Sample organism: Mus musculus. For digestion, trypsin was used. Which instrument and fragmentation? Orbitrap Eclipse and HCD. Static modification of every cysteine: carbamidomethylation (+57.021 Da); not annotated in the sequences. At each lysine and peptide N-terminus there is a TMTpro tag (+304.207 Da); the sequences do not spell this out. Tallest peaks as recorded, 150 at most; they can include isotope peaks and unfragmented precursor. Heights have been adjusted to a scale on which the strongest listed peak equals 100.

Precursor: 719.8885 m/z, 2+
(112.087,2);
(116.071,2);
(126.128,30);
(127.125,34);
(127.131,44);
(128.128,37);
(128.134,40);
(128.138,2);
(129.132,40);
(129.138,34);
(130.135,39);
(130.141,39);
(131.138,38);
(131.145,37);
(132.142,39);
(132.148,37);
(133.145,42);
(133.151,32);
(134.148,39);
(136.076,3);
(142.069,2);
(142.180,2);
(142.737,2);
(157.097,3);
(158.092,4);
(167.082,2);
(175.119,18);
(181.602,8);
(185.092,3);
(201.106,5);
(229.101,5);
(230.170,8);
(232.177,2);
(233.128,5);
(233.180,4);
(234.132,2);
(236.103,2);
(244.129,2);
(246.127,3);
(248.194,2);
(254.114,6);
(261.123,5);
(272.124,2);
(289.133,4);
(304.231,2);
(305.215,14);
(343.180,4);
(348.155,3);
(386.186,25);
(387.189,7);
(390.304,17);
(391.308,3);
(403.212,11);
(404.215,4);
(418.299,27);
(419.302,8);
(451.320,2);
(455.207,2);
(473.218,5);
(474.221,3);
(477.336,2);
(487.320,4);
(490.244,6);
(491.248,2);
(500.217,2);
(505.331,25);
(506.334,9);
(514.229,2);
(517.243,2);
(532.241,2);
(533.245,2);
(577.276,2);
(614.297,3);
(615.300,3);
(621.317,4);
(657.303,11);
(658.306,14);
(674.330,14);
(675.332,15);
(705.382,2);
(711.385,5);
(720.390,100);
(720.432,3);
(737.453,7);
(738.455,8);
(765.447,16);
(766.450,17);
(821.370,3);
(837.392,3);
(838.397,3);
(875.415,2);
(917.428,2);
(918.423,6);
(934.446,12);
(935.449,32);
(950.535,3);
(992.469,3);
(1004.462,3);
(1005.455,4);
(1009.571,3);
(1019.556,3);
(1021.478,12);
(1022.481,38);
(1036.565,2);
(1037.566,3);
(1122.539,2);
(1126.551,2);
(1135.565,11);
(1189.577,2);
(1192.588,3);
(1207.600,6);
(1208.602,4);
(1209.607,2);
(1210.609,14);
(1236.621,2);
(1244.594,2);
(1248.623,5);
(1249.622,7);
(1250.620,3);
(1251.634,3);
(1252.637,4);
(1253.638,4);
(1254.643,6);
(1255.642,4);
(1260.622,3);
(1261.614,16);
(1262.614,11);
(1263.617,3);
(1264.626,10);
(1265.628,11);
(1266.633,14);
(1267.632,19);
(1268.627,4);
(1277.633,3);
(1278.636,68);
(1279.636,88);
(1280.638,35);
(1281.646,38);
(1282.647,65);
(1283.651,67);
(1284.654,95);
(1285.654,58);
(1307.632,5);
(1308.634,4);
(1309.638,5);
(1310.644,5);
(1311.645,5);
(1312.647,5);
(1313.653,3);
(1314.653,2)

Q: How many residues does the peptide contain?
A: Length: 10 residues.

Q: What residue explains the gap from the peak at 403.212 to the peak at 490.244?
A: The residue matching the gap of 87.032 is serine (S), residue mass 87.032.

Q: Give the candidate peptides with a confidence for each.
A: LSPYPSSPMR
Estimated confidence: 0.99
Next best: none in contention

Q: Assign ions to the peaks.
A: 175.119 -> y(1) +R, 403.212 -> y(3) +PM, 490.244 -> y(4) +S, 577.276 -> y(5) +S, 674.330 -> y(6) +P, 837.392 -> y(7) +Y, 934.446 -> y(8) +P, 1021.478 -> y(9) +S, 418.299 -> b(1) +L, 505.331 -> b(2) +S, 765.447 -> b(4) +PY, 1036.565 -> b(7) +PSS, 158.092 -> y(1)-NH3, 289.133 -> y(2)-NH3, 386.186 -> y(3)-NH3, 473.218 -> y(4)-NH3, 657.303 -> y(6)-NH3, 917.428 -> y(8)-NH3, 487.320 -> b(2)-H2O, 390.304 -> a(1), 477.336 -> a(2), 737.453 -> a(4), 254.114 -> internal-PSS-H2O, 272.124 -> internal-PSS, 348.155 -> internal-SPY, 500.217 -> internal-PSSPM, 532.241 -> internal-PYPSS, 112.087 -> R-NH3 immonium, 136.076 -> Y immonium, 305.215 -> whole tag, 126.128 -> tag reporter, 127.125 -> tag reporter, 127.131 -> tag reporter, 128.128 -> tag reporter, 128.134 -> tag reporter, 128.138 -> tag reporter, 129.132 -> tag reporter, 129.138 -> tag reporter, 130.135 -> tag reporter, 130.141 -> tag reporter, 131.138 -> tag reporter, 131.145 -> tag reporter, 132.142 -> tag reporter, 132.148 -> tag reporter, 133.145 -> tag reporter, 133.151 -> tag reporter, 134.148 -> tag reporter, 387.189 -> y(3)-NH3 iso1, 391.308 -> a(1) iso1, 404.215 -> y(3) iso1, 419.302 -> b(1) iso1, 474.221 -> y(4)-NH3 iso1, 491.248 -> y(4) iso1, 506.334 -> b(2) iso1, 838.397 -> y(7) iso1

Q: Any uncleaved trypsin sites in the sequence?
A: None.

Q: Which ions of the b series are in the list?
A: b1, b2, b4 and b7.